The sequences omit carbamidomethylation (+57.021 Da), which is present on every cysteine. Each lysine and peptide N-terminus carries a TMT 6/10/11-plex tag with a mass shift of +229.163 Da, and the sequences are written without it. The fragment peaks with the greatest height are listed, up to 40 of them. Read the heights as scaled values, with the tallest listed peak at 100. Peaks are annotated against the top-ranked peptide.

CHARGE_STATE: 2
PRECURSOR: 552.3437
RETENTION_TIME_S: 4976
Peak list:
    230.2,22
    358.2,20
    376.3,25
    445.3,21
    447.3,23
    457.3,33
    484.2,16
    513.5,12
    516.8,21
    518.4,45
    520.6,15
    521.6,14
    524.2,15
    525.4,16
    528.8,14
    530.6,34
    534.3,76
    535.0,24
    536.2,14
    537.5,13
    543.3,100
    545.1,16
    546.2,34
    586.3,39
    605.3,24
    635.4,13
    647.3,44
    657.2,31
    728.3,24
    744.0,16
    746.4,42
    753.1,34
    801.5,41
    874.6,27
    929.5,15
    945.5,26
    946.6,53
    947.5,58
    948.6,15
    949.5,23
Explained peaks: 376.3 -> y1, 447.3 -> y2, 518.4 -> y3, 647.3 -> y4, 746.4 -> y5, 358.2 -> b2, 457.3 -> b3, 586.3 -> b4, 657.2 -> b5, 728.3 -> b6, 543.3 -> precursor-H2O^2+
Suggested sequence: GAVEAAK
Confidence in the match: 98%
Modifications: only the fixed ones
Share of listed intensity explained: 37%
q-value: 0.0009
Neutral mass: 1102.673 Da

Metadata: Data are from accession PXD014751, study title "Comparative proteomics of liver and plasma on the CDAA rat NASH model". Species of origin: Rattus norvegicus. Sample details: strain: Han Wistar (RjHan:WI); time: 12 weeks on diet; diet: CDAA and CSAA animals mixed in one TMT plex. Digestion protease: trypsin. Instrument: Orbitrap Fusion Lumos; fragmentation: CID. Fragment m/z values are accurate only to about 0.5.